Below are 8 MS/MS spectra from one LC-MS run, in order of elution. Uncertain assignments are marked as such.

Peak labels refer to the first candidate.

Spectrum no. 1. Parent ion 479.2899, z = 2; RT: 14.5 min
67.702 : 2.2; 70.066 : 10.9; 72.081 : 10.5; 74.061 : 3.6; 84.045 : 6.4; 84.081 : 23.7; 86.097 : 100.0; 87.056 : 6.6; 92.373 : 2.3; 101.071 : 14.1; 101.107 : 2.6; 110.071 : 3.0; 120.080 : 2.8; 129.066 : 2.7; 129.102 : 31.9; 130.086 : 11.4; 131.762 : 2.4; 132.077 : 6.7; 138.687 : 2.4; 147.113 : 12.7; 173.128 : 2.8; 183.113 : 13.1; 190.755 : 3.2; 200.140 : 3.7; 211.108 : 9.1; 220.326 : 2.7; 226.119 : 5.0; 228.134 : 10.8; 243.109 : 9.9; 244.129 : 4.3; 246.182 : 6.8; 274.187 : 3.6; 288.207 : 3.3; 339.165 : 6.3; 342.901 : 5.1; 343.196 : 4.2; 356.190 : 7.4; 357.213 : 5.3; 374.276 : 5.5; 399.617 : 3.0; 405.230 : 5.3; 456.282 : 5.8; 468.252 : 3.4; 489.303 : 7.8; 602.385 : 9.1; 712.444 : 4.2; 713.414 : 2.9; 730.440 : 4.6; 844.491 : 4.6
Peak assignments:
mz,ion
147.11,y1
246.18,y2
374.28,y3
489.30,y4
602.39,y5
730.44,y6
844.49,y7
228.13,b2
356.19,b3
129.10,y1-H2O
130.09,y1-NH3
712.44,y6-H2O
713.41,y6-NH3
357.21,y6-NH3++
211.11,b2-NH3
339.17,b3-NH3
200.14,a2
243.11,int. NQ
244.13,int. DK
343.20,int. DKV
456.28,int. IDKV
72.08,immonium V
84.05,immonium Q-NH3
84.08,immonium K-NH3
86.10,immonium L/I
87.06,immonium N
101.07,immonium Q
101.11,immonium K
Call: LNQIDKVK
Certainty: 0.99
Formula: C42H76N12O13
Theoretical neutral mass: 956.5655 Da
Intensity explained: 79%
Protein match: Alpha-2-HS-glycoprotein (Ahsg, P24090)
Termini: one end was not made by the enzyme

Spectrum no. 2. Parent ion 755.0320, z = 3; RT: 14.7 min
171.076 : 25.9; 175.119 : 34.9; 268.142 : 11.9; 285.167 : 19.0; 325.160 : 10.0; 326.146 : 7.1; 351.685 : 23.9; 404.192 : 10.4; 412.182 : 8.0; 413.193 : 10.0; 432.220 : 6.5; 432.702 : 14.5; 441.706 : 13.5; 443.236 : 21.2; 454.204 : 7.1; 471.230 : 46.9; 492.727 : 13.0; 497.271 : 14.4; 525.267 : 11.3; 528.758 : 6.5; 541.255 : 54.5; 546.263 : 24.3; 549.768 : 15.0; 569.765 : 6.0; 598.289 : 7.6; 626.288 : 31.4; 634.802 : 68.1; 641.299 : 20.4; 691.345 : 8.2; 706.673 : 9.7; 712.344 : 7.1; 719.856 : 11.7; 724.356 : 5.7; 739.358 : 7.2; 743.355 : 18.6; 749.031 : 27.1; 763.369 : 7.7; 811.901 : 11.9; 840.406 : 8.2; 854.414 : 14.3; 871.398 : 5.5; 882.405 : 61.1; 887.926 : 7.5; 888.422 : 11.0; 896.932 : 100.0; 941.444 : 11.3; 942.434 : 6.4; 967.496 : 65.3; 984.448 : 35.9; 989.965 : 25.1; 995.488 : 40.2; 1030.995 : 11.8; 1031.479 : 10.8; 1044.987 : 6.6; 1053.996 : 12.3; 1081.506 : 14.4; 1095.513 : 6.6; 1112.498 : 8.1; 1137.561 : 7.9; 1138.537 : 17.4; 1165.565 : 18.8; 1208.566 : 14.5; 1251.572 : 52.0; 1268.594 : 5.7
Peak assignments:
mz,ion
175.12,y1
432.22,y4
546.26,y6
351.69,y7++
888.42,y9
549.77,y11++
1268.59,y13
634.80,y13++
691.35,y14++
719.86,y15++
763.37,y16++
811.90,y17++
840.41,y18++
896.93,y19++
989.97,y21++
712.34,y22+++
285.17,b3
471.23,b5
641.30,b7
413.19,b9++
882.41,b10
441.71,b10++
995.49,b11
1165.57,b13
887.93,b19++
1044.99,b23++
871.40,y9-NH3
984.45,y10-NH3
492.73,y10-NH3++
1081.51,y11-NH3
541.26,y11-NH3++
569.77,y12-NH3++
1251.57,y13-NH3
626.29,y13-NH3++
268.14,b3-NH3
325.16,b4-NH3
454.20,b5-NH3
404.19,b9-H2O++
432.70,b10-H2O++
443.24,a5
854.41,a10
967.50,a11
1137.56,a13
749.03,prec-H2O+++
171.08,int. P(+15.99)G
412.18,int. P(+15.99)GPSG
525.27,int. P(+15.99)GPSGL
Call: GARGEP(+15.99)GPSGLP(+15.99)GPP(+15.99)GERGGP(+15.99)GSR
Certainty: 0.75

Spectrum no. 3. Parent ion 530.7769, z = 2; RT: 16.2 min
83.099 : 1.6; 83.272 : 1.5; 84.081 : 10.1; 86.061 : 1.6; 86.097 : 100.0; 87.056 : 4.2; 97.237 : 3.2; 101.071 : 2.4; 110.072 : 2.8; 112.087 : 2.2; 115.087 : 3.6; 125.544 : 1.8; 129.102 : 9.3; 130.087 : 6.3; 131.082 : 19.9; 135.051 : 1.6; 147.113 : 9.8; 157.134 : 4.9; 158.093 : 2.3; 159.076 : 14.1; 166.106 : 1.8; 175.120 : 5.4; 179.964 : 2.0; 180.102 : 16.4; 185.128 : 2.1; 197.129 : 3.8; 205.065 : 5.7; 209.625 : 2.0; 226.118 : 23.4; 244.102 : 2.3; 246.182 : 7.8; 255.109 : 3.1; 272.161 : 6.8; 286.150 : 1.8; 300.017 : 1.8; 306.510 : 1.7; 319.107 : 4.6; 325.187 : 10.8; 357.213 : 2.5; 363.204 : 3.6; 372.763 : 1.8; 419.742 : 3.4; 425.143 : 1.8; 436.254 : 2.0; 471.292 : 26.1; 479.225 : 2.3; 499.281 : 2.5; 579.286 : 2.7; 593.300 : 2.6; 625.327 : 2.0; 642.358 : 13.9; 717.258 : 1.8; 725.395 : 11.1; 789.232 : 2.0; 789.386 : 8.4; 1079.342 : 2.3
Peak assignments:
mz,ion
147.11,y1
246.18,y2
471.29,y4
642.36,y6
789.39,y7
159.08,b2
272.16,b3
129.10,y1-H2O
130.09,y1-NH3
357.21,y3-NH3
625.33,y6-NH3
725.40,y7-CH4SO
131.08,a2
157.13,int. AI-CO
185.13,int. AI
205.07,int. M(+15.99)G
226.12,int. PQ
319.11,int. M(+15.99)GN
325.19,int. PQV
84.08,immonium K-NH3
86.10,immonium L/I
87.06,immonium N
101.07,immonium Q
Call: SAIM(+15.99)GNPQVK
Certainty: 0.99
Formula: C44H77N13O15S
Theoretical neutral mass: 1059.5383 Da
Intensity explained: 77%
Termini: one end was not made by the enzyme

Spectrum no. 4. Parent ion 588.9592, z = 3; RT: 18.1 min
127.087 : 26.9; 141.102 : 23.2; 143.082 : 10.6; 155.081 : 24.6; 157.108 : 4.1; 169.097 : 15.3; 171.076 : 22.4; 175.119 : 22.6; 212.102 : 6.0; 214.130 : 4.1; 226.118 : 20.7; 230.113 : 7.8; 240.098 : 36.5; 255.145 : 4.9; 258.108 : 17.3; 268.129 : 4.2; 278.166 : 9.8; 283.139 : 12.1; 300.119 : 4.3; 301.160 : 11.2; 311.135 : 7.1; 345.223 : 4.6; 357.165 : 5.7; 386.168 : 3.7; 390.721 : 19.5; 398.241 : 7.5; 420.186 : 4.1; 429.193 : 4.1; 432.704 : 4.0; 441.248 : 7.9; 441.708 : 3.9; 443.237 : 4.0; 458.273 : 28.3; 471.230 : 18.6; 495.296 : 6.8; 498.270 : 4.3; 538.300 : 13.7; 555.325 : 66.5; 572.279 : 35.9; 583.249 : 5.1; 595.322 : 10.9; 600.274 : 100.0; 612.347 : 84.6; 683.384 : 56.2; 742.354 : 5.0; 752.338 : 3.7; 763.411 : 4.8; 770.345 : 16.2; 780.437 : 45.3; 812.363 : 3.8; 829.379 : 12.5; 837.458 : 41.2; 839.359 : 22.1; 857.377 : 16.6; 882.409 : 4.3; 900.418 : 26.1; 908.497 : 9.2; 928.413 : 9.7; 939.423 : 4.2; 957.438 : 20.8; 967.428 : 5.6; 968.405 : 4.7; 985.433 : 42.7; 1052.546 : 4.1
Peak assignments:
mz,ion
175.12,y1
345.22,y3
458.27,y4
555.33,y5
278.17,y5++
612.35,y6
683.38,y7
780.44,y8
390.72,y8++
837.46,y9
908.50,y10
498.27,y11++
1052.55,y12
214.13,b2
301.16,b3
471.23,b5
600.27,b6
357.17,b7++
770.35,b8
857.38,b9
429.19,b9++
928.41,b10
985.43,b11
157.11,y1-H2O
441.25,y4-NH3
538.30,y5-NH3
595.32,y6-NH3
763.41,y8-NH3
583.25,b6-NH3
752.34,b8-H2O
839.36,b9-H2O
420.19,b9-H2O++
967.43,b11-H2O
968.41,b11-NH3
443.24,a5
572.28,a6
829.38,a9
900.42,a10
957.44,a11
127.09,int. GP-CO
141.10,int. PA-CO
143.08,int. P(+15.99)G-CO
155.08,int. GP
169.10,int. PA
171.08,int. P(+15.99)G
226.12,int. AGP
240.10,int. GSP(+15.99)-H2O
258.11,int. GSP(+15.99)
268.13,int. GPP(+15.99)
283.14,int. GPAG
300.12,int. P(+15.99)GE
386.17,int. P(+15.99)GSAG
Call: RGSP(+15.99)GEP(+15.99)GSAGPAGPP(+15.99)GLR
Certainty: 0.75

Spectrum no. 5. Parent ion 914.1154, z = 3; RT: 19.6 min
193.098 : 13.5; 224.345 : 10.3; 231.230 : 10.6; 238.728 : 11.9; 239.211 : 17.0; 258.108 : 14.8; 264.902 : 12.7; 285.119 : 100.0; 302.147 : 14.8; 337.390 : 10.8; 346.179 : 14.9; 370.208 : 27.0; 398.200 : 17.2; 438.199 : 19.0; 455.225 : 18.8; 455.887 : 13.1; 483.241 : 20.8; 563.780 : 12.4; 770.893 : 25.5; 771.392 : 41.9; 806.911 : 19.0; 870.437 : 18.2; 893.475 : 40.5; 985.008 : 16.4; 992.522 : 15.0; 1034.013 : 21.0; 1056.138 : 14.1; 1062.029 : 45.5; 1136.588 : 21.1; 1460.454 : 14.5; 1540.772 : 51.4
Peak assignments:
mz,ion
346.18,y3
483.24,y4
370.21,y7++
893.48,y9
992.52,y10
1136.59,y12
1540.77,y16
770.89,y16++
870.44,y19++
985.01,y22++
1062.03,y24++
193.10,a2
285.12,int. P(+15.99)GN
398.20,int. P(+15.99)GNI
455.23,int. P(+15.99)GNIG
771.39,y16++ 13C
Call: GYP(+15.99)GNIGPTGAAGAP(+15.99)GPHGSVGPAGKHGNR
Certainty: 0.35

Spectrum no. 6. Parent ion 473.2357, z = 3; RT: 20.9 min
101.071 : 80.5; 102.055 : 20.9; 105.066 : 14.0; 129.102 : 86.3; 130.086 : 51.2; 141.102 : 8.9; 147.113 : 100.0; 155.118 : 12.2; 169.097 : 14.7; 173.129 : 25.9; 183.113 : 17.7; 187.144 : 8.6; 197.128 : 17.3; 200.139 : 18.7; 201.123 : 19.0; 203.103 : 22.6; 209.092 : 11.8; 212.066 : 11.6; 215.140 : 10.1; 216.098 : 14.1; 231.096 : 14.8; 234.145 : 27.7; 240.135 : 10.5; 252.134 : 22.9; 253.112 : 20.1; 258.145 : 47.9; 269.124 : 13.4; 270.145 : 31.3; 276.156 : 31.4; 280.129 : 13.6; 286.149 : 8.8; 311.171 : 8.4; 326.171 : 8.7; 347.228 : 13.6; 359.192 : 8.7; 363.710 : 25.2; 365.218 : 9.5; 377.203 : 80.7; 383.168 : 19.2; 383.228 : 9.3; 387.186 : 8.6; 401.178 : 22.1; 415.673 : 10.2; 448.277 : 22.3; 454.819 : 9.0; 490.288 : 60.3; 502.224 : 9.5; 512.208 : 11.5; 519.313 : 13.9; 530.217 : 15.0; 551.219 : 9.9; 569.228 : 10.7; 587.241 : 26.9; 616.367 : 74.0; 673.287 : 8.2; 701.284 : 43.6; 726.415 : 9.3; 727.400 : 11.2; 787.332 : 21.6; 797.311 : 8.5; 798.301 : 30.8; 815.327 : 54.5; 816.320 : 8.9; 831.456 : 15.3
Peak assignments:
mz,ion
147.11,y1
276.16,y2
377.20,y3
490.29,y4
831.46,y7
286.15,b2
401.18,b3
530.22,b4
587.24,b5
701.28,b6
815.33,b7
129.10,y1-H2O
130.09,y1-NH3
258.15,y2-H2O
359.19,y3-H2O
269.12,b2-NH3
383.17,b3-H2O
512.21,b4-H2O
569.23,b5-H2O
797.31,b7-H2O
798.30,b7-NH3
102.06,a1
502.22,a4
673.29,a6
787.33,a7
187.14,int. LT-CO
197.13,int. LT-H2O
203.10,int. TE-CO
215.14,int. LT
231.10,int. TE
Call: ERDEGNNLLTEK
Certainty: 0.99
Formula: C57H96N18O24
Theoretical neutral mass: 1416.6845 Da
Intensity explained: 58%
Protein match: SPARC (Sparc, P16975)
Termini: one end was not made by the enzyme

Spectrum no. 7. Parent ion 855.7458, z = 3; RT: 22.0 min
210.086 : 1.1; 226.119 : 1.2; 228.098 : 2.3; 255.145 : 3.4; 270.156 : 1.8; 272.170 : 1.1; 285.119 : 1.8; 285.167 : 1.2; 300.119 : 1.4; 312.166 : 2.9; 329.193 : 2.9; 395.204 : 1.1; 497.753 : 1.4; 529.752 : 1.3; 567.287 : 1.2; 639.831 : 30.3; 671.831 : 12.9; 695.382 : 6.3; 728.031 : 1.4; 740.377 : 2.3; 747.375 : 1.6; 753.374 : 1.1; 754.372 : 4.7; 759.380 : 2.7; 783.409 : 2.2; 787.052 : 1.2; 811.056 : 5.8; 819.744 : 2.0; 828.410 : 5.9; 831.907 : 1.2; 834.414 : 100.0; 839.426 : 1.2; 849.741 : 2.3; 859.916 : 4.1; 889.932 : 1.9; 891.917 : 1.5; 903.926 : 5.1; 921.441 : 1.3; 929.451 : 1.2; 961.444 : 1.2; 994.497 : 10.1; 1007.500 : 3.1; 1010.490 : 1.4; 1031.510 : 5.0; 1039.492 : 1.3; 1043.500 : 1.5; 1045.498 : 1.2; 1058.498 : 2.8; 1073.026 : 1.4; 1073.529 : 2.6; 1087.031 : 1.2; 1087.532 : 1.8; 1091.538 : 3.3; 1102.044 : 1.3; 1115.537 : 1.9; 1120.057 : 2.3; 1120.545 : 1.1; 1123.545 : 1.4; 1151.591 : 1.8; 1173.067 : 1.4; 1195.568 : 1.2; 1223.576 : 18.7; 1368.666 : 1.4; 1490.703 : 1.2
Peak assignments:
mz,ion
272.17,y2
329.19,y3
759.38,y7
1058.50,y10
529.75,y10++
671.83,y13++
891.92,y18++
783.41,b9
1223.58,b14
754.37,b17++
903.93,b20++
1045.50,b23++
255.15,y2-NH3
312.17,y3-NH3
695.38,y7-CH4SO
994.50,y10-CH4SO
497.75,y10-CH4SO++
639.83,y13-CH4SO++
859.92,y18-CH4SO++
961.44,y19-NH3++
1010.49,y20-H2O++
1039.49,y21-NH3++
1123.55,y23-NH3++
228.10,b3-H2O
285.12,b4-H2O
1490.70,b17-NH3
834.41,prec-CH4SO+++
849.74,prec-H2O+++
226.12,int. GPA
285.17,int. AGR
300.12,int. P(+15.99)GE
Call: GSTGPAGVRGPNGDAGRP(+15.99)GEP(+15.99)GLM(+15.99)GPR
Certainty: 0.30

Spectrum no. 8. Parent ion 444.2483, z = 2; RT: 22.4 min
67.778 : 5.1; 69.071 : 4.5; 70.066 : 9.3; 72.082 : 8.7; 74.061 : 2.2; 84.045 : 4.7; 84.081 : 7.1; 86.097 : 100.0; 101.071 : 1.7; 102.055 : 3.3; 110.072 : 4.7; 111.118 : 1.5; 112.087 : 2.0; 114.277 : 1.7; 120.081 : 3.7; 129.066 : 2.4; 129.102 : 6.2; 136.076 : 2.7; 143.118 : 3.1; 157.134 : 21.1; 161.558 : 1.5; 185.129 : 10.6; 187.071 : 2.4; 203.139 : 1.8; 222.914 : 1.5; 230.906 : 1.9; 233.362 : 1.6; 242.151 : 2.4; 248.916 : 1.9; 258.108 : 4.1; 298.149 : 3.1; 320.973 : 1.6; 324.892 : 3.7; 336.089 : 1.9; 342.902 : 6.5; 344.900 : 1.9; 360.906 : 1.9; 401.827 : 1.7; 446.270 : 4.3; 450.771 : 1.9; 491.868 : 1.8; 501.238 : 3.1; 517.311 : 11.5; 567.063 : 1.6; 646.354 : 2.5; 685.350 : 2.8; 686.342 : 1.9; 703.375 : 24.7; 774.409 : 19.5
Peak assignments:
mz,ion
203.14,y2
446.27,y4
517.31,y5
646.35,y6
703.38,y7
774.41,y8
185.13,b2
242.15,b3
686.34,y7-NH3
157.13,a2
101.07,int. AG-CO
129.07,int. AG
187.07,int. GE
258.11,int. AGE
84.05,immonium E-H2O
86.10,immonium L/I
102.06,immonium E
112.09,immonium R-NH3
Call: IAGEASRLA
Certainty: 0.90
Formula: C37H66N12O13
Theoretical neutral mass: 886.4872 Da
Intensity explained: 68%
Termini: one end was not made by the enzyme

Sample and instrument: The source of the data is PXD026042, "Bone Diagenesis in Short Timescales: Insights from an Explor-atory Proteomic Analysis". Sample organism: Rattus rattus. The proteins underwent trypsin digestion. MS used: Q Exactive HF.